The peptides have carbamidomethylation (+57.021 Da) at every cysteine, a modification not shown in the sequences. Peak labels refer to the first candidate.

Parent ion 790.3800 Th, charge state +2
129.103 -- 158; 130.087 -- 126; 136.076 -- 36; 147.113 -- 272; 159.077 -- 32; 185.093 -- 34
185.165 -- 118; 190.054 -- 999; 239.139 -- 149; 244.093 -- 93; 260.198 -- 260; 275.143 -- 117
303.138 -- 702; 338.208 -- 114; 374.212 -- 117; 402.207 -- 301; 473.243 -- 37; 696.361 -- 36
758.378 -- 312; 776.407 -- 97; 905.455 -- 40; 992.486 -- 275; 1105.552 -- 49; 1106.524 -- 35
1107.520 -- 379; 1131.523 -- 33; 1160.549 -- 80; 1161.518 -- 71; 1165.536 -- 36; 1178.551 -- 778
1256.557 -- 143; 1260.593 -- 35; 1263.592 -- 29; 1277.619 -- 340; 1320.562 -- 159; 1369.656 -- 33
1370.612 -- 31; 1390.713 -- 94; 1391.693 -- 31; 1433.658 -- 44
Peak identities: y1-H2O (129.10); y1-NH3 (130.09); y1 (147.11); b1 (190.05); b2-CH4SO (239.14); y2 (260.20); a2 (275.14); b2 (303.14); b3-CH4SO (338.21); a3 (374.21); b3 (402.21); b4 (473.24); p-CH4SO++ (758.38); y6 (776.41); y7 (905.46); y8 (992.49); y9 (1107.52); y10-H2O (1160.55); y10-NH3 (1161.52); y10 (1178.55); b11-CH4SO (1256.56); y11-NH3 (1260.59); y11 (1277.62); b11 (1320.56); y12 (1390.71)
Peptide: (+42.01)-M(+15.99)IVADSECRAELK (confidence 99%)
PTMs: acetylation on the N-terminus and oxidation on M1 | Molecular formula: C64H110N18O24S2 | Share of listed intensity explained: 90% | Bonds covered: 9 of 12 | Protein: Sestrin-2 (SESN2, P58004) | Position in protein: 1-13 | Order not shown by the fragments: C8-E11

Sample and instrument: The origin of the sample is Homo sapiens. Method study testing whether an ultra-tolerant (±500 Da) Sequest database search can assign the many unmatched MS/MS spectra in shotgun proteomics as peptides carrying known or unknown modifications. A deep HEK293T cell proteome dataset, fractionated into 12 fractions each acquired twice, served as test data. Conditions of this sample: strain: HEK293T; material: cells; method: Q Exactive, data-dependent MS/MS. The proteins were cleaved with trypsin. Ion dissociation was performed by HCD.